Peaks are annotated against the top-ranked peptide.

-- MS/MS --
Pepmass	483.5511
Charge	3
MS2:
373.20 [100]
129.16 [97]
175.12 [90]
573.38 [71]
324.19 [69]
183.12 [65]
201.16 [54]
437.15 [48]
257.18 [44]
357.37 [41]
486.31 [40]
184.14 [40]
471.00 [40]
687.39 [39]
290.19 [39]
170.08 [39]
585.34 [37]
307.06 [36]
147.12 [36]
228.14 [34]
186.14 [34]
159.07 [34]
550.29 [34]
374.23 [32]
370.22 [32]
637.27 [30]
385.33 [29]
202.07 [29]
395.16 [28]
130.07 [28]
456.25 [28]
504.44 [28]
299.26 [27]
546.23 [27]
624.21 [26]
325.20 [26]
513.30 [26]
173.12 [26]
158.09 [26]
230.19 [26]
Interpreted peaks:
- y1-NH3, 158.09
- imm(W), 159.07
- y1, 175.12
- y2, 290.19
- b2, 324.19
- y3, 437.15
- y4, 550.29
- b4, 585.34
- y5, 637.27
Sequence: WHM[+15.9949]NLNSLM[+15.9949]DR [99%]
Share of listed intensity explained: 25%
Bond coverage: 7 of 10
Protein: Endonuclease domain-containing 1 protein (Endod1, Q8C522)
Residues: 174-184
Observed mass: 1447.631 Da
Stretches of unproven order: W1-H2, M3-N4, L5-N6

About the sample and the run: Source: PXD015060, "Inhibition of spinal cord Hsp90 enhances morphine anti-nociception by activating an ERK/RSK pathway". Source species: Mus musculus. The sample: material: spinal cord lysate; extract: SDS-PAGE gel slice, in-gel trypsin digest. The mass spectrometer was Orbitrap Fusion Lumos. The fragment scans are low resolution (about ±0.5 m/z).